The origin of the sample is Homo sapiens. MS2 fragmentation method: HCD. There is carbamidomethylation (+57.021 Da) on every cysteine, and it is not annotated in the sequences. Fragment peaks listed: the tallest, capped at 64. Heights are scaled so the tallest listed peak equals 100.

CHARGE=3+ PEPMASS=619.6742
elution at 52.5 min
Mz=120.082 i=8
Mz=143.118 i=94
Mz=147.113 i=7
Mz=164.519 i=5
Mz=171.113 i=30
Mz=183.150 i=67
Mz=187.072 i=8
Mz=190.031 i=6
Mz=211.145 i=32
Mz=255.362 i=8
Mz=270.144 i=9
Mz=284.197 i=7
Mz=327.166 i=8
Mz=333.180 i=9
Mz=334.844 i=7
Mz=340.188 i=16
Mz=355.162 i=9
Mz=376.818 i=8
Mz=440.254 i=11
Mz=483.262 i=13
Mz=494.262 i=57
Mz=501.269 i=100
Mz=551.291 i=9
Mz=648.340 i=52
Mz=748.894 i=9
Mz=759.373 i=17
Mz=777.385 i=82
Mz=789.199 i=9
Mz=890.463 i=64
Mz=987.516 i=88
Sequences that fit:
1) GILGESVTLPLEFPAGEK (0.99)
Molecular formula: C85H137N19O27
Intensity explained: 89%
Source protein: SLAM family member 6 (SLAMF6, Q96DU3)
Position in protein: 32-49
Stretches of unproven order: G1-I2, G4-L9, P14-A15, G16-E17
Fragment assignments: 501.269 -> y5; 143.118 -> a2; 987.516 -> y9; 777.385 -> y7; 183.150 -> int LP-CO; 890.463 -> y8; 494.262 -> y9++; 648.340 -> y6; 211.145 -> int LP; 171.113 -> b2; 759.373 -> y7-H2O; 340.188 -> int PLE; 483.262 -> y5-H2O; 355.162 -> int PAGE; 333.180 -> y3; 187.072 -> int GE; 120.082 -> imm. F; 147.113 -> y1; 284.197 -> b3